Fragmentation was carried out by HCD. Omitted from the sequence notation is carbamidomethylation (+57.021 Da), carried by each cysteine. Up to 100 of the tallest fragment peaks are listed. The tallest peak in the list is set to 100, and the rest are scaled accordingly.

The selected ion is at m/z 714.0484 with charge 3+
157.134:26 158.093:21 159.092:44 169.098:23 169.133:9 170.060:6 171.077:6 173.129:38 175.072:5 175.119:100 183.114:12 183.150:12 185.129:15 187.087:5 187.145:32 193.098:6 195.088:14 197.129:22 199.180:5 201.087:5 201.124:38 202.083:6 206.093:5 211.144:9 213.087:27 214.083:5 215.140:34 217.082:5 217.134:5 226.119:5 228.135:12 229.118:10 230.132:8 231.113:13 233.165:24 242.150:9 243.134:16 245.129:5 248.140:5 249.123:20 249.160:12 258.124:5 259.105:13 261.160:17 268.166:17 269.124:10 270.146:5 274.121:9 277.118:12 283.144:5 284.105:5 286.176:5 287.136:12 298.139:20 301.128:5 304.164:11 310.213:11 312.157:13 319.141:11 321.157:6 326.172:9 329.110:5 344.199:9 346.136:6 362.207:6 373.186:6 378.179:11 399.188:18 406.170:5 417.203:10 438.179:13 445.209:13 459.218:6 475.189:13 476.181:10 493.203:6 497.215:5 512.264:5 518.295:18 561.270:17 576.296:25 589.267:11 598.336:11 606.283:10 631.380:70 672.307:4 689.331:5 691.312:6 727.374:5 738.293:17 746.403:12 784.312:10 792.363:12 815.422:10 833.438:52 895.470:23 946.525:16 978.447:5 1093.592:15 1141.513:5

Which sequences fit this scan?
1) ISSGNFLTVQFISDLTLER	confident

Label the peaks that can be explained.
y1-NH3 at 158.093; a2 at 173.129; y1 at 175.119; b2-H2O at 183.114; b2 at 201.124; int SGN at 259.105; b3-H2O at 270.146; y2-NH3 at 287.136; y2 at 304.164; int GNF at 319.141; int FLT-H2O at 344.199; int SSGN at 346.136; int FLT at 362.207; int SGNF at 406.170; b5 at 459.218; y4 at 518.295; b6-NH3 at 589.267; b6 at 606.283; y5 at 631.380; y6 at 746.403; y7-H2O at 815.422; y7 at 833.438; y8 at 946.525; y9 at 1093.592

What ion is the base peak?
m/z 175.119 is assigned as y1, that is, the last residue (R), charge 1+.

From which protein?
Cubilin (CUBN, O60494), residues 3246 to 3264.